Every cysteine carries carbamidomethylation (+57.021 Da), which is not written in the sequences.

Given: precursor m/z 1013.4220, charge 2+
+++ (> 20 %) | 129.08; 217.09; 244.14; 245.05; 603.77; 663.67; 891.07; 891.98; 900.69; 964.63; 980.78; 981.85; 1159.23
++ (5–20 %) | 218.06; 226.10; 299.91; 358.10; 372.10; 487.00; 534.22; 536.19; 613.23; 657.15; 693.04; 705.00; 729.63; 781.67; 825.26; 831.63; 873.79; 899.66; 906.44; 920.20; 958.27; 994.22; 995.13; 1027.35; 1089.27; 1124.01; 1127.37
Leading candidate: MIEDQCCDDNIEMKPK
Confidence: probable
Also possible: nothing close
Theoretical neutral mass: 2024.8312 Da
Precursor error: -0.9 ppm
Matched intensity: 26%
Cleavages seen: 4 of 15
Taxon: Drosophila melanogaster
Observed mass: 2024.829 Da
Annotation:
m/z 129.08: y(1)-H2O
m/z 217.09: a(2)
m/z 226.10: y(2)-H2O
m/z 244.14: y(2)
m/z 372.10: y(3)
m/z 891.07: y(14)^2
m/z 920.20: b(7)-NH3
m/z 1089.27: y(9)

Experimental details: Species listed for the study: Drosophila melanogaster and Homo sapiens. Sample details: strain: S2. Digestion enzyme: trypsin. The mass spectrometer used for acquisition was Orbitrap Fusion. Fragment tolerance: 0.5 m/z.